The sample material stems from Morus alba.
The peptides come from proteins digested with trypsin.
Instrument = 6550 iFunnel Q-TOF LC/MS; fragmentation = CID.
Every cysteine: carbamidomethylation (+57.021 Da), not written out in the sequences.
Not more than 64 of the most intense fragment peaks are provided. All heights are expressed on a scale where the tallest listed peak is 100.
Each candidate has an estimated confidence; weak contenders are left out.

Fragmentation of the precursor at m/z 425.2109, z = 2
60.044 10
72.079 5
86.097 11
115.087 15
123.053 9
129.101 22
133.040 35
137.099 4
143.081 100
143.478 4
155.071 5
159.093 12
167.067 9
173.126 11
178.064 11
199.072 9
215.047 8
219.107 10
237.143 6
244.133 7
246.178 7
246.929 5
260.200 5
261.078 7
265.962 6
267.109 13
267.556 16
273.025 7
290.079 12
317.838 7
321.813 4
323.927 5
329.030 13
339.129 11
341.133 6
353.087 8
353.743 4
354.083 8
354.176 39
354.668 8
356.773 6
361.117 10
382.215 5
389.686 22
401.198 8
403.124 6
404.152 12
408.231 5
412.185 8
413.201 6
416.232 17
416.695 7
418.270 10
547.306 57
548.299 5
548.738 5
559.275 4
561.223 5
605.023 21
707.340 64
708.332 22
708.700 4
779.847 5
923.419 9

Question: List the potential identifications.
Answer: AACEASLK
Match probability: 99%

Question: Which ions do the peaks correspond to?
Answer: Imm-S at 60.044, Imm-L/I at 86.097, a2 at 115.087, y1-H2O at 129.101, b2 at 143.081, y2 at 260.200, int. CE at 290.079, y6²⁺ at 354.176, int. ACE at 361.117, y7²⁺ at 389.686, precursor-NH3²⁺ at 416.695, y4 at 418.270, y5 at 547.306, y6 at 707.340

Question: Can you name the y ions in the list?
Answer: y2, y4, y5, y6 and y7.

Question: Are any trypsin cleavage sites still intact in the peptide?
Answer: Missed cleavages: none.